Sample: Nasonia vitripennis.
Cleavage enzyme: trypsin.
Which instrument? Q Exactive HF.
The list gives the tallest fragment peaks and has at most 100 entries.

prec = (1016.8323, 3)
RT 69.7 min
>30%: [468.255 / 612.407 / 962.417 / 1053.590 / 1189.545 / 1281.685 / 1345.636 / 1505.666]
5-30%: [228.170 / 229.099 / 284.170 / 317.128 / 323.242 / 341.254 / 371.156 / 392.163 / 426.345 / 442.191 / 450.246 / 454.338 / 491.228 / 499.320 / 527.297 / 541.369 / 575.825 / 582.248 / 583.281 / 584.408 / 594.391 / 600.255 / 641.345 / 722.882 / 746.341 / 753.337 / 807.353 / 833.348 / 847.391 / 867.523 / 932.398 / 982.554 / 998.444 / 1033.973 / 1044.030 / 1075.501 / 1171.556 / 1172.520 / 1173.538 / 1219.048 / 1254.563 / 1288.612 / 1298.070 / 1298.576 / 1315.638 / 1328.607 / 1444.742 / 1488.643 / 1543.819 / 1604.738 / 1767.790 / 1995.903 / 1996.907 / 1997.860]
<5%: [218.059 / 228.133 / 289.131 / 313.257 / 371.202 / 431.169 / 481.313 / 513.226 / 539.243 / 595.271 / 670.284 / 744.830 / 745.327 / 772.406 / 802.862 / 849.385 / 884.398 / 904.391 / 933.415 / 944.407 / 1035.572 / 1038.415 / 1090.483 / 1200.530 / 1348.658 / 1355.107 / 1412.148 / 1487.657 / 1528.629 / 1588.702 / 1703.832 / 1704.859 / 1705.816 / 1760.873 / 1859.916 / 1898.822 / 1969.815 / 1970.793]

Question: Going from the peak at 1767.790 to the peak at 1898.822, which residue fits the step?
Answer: Here the gap is 131.032, a match for methionine (M) with its residue mass of 131.040.

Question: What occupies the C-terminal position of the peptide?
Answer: Residue: lysine (K).

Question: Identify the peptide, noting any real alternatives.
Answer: KVIISAPSADAPMYVC[+57.0215]GVNLDTYDPSHK - 0.99

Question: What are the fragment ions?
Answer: 468.255 = y4, 1505.666 = y13, 1189.545 = y10, 1053.590 = b11, 1345.636 = y12, 962.417 = y8, 1281.685 = b13, 612.407 = b6, 847.391 = y7, 1444.742 = b14, 1604.738 = y14, 1075.501 = y9, 1219.048 = y22 2+, 1543.819 = b15, 454.338 = b4, 1996.907 = y17 isotope, 982.554 = b10, 575.825 = b12 2+, 583.281 = y5, 442.191 = PSADA internal, 1488.643 = y13-NH3, 1995.903 = y17, 998.444 = y17 2+, 1288.612 = y11, 371.156 = PSAD internal, 341.254 = b3, 392.163 = PMY internal, 746.341 = y6, 1298.576 = y24 2+ isotope, 753.337 = y13 2+, 317.128 = VC[+57.0215]G internal, 1767.790 = y15, 229.099 = PM internal, 450.246 = y4-H2O, 527.297 = b11 2+, 1172.520 = y10-NH3, 284.170 = y2, 722.882 = b14 2+, 641.345 = b13 2+, 1328.607 = y12-NH3, 426.345 = a4, 541.369 = b5, 1033.973 = y18 2+, 323.242 = b3-H2O, 594.391 = b6-H2O, 1254.563 = y23 2+, 584.408 = a6, 491.228 = PMYV internal, 1298.070 = y24 2+, 228.170 = b2, 867.523 = b9, 1044.030 = b20 2+, 1487.657 = y13-H2O, 218.059 = C[+57.0215]G internal, 431.169 = C[+57.0215]GVN internal, 1035.572 = b11-H2O, 595.271 = y10 2+, 313.257 = a3, 1703.832 = b16, 884.398 = y15 2+, 802.862 = y14 2+, 772.406 = b15 2+, 944.407 = y8-H2O, 228.133 = NL internal, 371.202 = y3, 1898.822 = y16, 1859.916 = b18, 744.830 = y13-NH3 2+, 1760.873 = b17, 539.243 = PSADAP internal

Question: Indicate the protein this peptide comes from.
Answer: Glyceraldehyde-3-phosphate dehydrogenase (100118170, A0A7M7QU19), residues 115 to 142.

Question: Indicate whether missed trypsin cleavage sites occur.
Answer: Total missed: 1 (after K1).

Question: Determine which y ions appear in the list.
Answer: y2, y3, y4, y5, y6, y7, y8, y9, y10, y11, y12, y13, y14, y15, y16, y17, y18, y22, y23 and y24.